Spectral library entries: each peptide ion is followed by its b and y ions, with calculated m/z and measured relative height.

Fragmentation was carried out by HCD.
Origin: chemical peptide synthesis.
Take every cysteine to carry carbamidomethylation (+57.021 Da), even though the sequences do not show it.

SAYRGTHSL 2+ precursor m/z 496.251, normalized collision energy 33
	{430.704, 100} [b8²⁺]
	{387.188, 78} [b7²⁺]
	{110.071, 61} [immonium H]
	{773.369, 61} [b7]
	{636.310, 58} [b6]
	{219.134, 52} [y2]
	{132.102, 17} [y1]
	{833.426, 16} [y7]
	{159.076, 15} [b2]
	{478.241, 14} [b4]
	{417.217, 9} [y7²⁺]
	{670.363, 7} [y6]
	{356.193, 6} [y3]

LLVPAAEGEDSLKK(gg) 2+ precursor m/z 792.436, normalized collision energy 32
	{227.175, 100} [b2]
	{1258.627, 91} [y11]
	{629.817, 90} [y11²⁺]
	{890.458, 37} [y7]
	{1090.537, 37} [y9]
	{389.251, 25} [y2]
	{1019.500, 22} [y8]
	{1161.575, 21} [y10]
	{261.156, 18} [y1]
	{589.367, 16} [y4]
	{704.394, 13} [y5]
	{679.352, 11} [y12²⁺]
	{326.244, 7} [b3]
	{502.335, 7} [y3]
	{833.436, 7} [y6]
	{1357.696, 4} [y12]
	{545.772, 2} [y9²⁺]

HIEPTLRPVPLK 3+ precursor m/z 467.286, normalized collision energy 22
	{627.372, 100} [b11²⁺]
	{522.303, 40} [b9²⁺]
	{575.353, 40} [y10²⁺]
	{147.113, 20} [y1]
	{631.895, 20} [y11²⁺]

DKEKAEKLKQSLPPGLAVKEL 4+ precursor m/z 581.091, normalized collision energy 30
	{462.282, 100} [y9²⁺]
	{699.901, 77} [b12²⁺]
	{499.287, 59} [b13³⁺]
	{826.503, 59} [y8]
	{825.465, 36} [b15²⁺]
	{559.345, 31} [y5]
	{389.239, 20} [y3]
	{488.308, 20} [y4]
	{729.451, 20} [y7]
	{588.340, 19} [b16³⁺]
	{466.937, 16} [b12³⁺]
	{550.646, 14} [b15³⁺]
	{132.102, 12} [y1]
	{413.755, 12} [y8²⁺]
	{748.428, 12} [b13²⁺]
	{531.638, 11} [b14³⁺]
	{923.556, 11} [y9]
	{572.304, 8} [b5]
	{643.359, 8} [b11²⁺]
	{672.429, 7} [y6]
	{882.007, 7} [b16²⁺]
	{244.129, 6} [b2]
	{373.172, 6} [b3]
	{280.176, 5} [y5²⁺]
	{730.755, 5} [b20³⁺]
	{336.718, 4} [y6²⁺]
	{599.843, 4} [b10²⁺]
	{612.019, 4} [b17³⁺]
	{942.525, 3} [b8]
	{501.267, 2} [b4]
	{1398.795, 2} [b12]

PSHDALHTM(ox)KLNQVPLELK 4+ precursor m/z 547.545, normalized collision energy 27
	{599.376, 100} [y5]
	{260.197, 23} [y2]
	{668.363, 23} [y17³⁺]
	{530.268, 21} [b14³⁺]
	{697.374, 17} [y18³⁺]
	{643.328, 15} [b17³⁺]
	{147.113, 13} [y1]
	{300.192, 12} [y5²⁺]
	{681.335, 10} [b12²⁺]
	{185.092, 8} [b2]
	{379.683, 8} [b7²⁺]
	{715.408, 8} [y12²⁺]
	{940.546, 8} [y8]
	{562.619, 6} [b15³⁺]
	{621.299, 6} [b6]
	{745.364, 6} [b13²⁺]
	{794.899, 6} [b14²⁺]
	{437.178, 4} [b4]
	{454.559, 4} [b12³⁺]
	{497.245, 4} [b13³⁺]
	{584.334, 4} [y15³⁺]
	{622.677, 4} [y16³⁺]
	{624.314, 4} [b11²⁺]
	{698.445, 4} [y6]
	{964.488, 4} [b17²⁺]
	{322.151, 2} [b3]
	{470.777, 2} [y8²⁺]
	{567.772, 2} [b10²⁺]
	{783.937, 2} [y13²⁺]

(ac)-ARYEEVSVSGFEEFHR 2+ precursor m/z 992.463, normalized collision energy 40
	{175.119, 100} [y1]
	{270.156, 37} [b2]
	{459.246, 34} [y3]
	{691.305, 27} [b5]
	{1194.554, 24} [y10]
	{588.289, 23} [y4]
	{562.262, 21} [b4]
	{1008.453, 20} [y8]
	{312.178, 17} [y2]
	{1120.527, 14} [b10]
	{877.405, 12} [b7]
	{1293.622, 12} [y11]
	{921.421, 11} [y7]
	{1396.638, 11} [b12]
	{1525.681, 11} [b13]
	{790.373, 9} [b6]
	{1107.522, 8} [y9]
	{1422.665, 8} [y12]
	{976.473, 7} [b8]
	{433.219, 5} [b3]
	{1063.505, 5} [b9]
	{717.331, 4} [y5]
	{1267.595, 4} [b11]
	{1551.707, 4} [y13]
	{1714.771, 4} [y14]
	{864.400, 3} [y6]
	{1672.749, 2} [b14]
	{905.408, 1} [b15²⁺]
	{1809.808, 1} [b15]